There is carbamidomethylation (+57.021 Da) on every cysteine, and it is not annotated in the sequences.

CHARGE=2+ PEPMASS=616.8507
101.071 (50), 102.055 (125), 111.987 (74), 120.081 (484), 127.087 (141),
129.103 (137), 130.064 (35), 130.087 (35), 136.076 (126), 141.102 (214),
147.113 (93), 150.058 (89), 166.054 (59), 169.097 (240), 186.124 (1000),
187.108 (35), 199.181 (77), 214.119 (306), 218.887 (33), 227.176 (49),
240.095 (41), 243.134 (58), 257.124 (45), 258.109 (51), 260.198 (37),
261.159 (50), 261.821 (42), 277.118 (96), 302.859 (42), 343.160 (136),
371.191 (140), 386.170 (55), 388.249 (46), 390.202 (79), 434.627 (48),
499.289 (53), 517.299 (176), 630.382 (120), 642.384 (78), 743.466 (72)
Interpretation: NVEFILEQLK (0.99)
Mods: none | Molecular formula: C57H93N13O17 | Calculated mass: 1231.6812 Da | Explained intensity: 70% | Protein match: TldD/PmbA (TPE_2188, S5ZPV5) | Residues: 9-18 | Observed mass: 1231.687 Da | Order not fixed by the main ion series: N1-V2, E7-Q8
Fragment ions: 186.124 (a2+), 120.081 (imm F), 214.119 (b2+), 517.299 (y4+), 371.191 (LEQ internal), 129.103 (y1-H2O+), 343.160 (b3+), 102.055 (imm E), 630.382 (y5+), 277.118 (EF internal), 147.113 (y1+), 390.202 (EFI internal), 199.181 (IL-CO internal), 743.466 (y6+), 243.134 (LE internal), 499.289 (y4-H2O+), 258.109 (EQ internal), 261.159 (FI internal), 101.071 (imm Q), 227.176 (IL internal), 260.198 (y2+), 130.087 (y1-NH3+)

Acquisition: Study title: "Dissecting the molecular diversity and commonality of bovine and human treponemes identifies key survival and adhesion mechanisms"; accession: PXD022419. Conditions of this sample: organism: Treponema pedis; material: cell pellet. The proteins underwent trypsin digestion. The instrument was Q Exactive.